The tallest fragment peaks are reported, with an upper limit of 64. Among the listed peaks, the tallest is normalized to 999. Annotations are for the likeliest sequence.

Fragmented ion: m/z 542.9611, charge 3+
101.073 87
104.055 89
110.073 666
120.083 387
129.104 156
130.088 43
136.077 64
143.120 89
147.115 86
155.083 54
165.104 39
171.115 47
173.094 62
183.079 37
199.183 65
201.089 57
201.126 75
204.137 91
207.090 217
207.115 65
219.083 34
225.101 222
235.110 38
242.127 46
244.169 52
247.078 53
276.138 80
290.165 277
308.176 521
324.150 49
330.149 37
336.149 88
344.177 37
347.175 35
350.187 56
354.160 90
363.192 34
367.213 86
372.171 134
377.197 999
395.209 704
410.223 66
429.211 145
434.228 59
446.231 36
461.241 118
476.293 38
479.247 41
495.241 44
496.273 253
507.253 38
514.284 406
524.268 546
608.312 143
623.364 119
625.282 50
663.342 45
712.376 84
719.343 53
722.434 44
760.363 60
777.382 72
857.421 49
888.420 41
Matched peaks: 147.12 [y1 +K], 363.19 [y3 +TD], 434.23 [y4 +A], 663.34 [y6 +TQ], 777.38 [y7 +N], 476.29 [b4], 623.36 [b5 +F], 722.43 [b6 +V], 129.10 [y1-H2O], 130.09 [y1-NH3], 173.09 [y3-H2O^2+], 760.36 [y7-NH3], 888.42 [y8-NH3], 101.07 [immonium Q], 120.08 [immonium F]
Call: KISFFVQNTQATDK
ID confidence: strong
PTMs: none | Elemental formula: C73H115N19O23 | Matched intensity: 15% | Bond coverage: 8 of 13

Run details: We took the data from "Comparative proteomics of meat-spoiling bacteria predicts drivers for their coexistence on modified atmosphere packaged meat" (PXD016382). Conditions of this sample: material: bacterial cells; medium: meat simulation medium; time: exponential growth phase. The digesting enzyme was trypsin. Instrument used: Q Exactive HF-X. Fragmentation used: HCD.